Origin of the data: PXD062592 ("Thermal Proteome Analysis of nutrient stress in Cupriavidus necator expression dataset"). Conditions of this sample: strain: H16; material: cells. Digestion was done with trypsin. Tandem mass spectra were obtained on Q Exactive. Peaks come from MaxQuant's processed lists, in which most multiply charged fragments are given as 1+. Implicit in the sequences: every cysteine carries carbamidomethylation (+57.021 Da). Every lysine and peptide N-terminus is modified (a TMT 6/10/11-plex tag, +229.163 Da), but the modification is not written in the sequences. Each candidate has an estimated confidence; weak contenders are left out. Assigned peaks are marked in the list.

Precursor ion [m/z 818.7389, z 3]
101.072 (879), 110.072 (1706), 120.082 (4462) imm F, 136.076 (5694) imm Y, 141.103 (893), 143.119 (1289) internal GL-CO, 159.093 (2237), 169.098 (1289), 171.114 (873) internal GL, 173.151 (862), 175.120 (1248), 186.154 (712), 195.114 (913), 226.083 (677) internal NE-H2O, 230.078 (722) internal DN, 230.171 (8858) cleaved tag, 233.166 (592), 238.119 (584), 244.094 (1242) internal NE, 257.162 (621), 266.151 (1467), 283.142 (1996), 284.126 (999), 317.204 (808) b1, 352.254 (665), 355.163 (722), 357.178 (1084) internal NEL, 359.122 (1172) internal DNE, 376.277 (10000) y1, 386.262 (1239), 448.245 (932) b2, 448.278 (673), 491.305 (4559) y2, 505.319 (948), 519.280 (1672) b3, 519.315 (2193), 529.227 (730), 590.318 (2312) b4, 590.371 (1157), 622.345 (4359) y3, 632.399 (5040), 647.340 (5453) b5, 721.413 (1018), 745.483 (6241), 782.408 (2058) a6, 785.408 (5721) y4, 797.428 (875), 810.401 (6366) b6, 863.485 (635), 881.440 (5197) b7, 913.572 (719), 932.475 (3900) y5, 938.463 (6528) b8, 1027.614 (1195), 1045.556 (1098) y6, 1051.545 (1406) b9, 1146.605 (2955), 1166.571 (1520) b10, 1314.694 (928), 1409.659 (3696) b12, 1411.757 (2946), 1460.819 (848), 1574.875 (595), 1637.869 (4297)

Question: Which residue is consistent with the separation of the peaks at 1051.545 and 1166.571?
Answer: The gap equals 115.026 and corresponds to aspartate (D), which has a residue mass of 115.027.

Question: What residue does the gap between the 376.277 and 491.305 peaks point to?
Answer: gap=115.028; residue=aspartate (D); residue mass=115.027

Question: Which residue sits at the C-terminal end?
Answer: That is lysine (K).

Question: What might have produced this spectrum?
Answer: SMAAGYAGLDNELFYMDK [high, 99%]

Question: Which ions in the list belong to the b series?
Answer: b1, b2, b3, b4, b5, b6, b7, b8, b9, b10 and b12.

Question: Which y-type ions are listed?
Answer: y1, y2, y3, y4, y5 and y6.

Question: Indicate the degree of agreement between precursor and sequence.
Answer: Theoretical m/z = 818.7410, thus error = -2.6 ppm.